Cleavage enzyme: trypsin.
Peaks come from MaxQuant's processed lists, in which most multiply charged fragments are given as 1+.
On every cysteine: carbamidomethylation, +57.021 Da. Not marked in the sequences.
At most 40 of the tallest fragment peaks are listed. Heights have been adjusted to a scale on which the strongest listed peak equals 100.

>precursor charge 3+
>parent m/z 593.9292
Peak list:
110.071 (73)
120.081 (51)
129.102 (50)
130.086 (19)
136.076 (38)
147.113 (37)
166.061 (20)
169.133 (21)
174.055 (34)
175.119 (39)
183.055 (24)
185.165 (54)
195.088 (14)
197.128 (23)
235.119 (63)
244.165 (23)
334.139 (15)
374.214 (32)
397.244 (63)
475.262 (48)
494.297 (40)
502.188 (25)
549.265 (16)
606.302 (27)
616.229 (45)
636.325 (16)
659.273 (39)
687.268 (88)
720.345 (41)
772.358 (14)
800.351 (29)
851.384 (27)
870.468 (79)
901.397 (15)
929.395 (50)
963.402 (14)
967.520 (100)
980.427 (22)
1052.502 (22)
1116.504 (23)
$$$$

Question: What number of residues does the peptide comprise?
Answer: 16 amino acid residues.

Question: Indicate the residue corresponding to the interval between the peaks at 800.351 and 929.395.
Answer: The gap amounts to 129.044; the matching residue is glutamate (E) at residue mass 129.043.

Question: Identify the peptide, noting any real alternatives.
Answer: RDDDNALEMNMTAAGR, very high

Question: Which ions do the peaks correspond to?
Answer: 175.119 -> y1, 374.214 -> y4, 475.262 -> y5, 502.188 -> b4, 606.302 -> y6, 616.229 -> b5, 659.273 -> a6, 687.268 -> b6, 720.345 -> y7, 772.358 -> a7, 800.351 -> b7, 851.384 -> y8, 901.397 -> a8, 929.395 -> b8, 963.402 -> y9-NH3, 980.427 -> y9

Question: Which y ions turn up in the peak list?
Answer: y1, y4, y5, y6, y7, y8 and y9.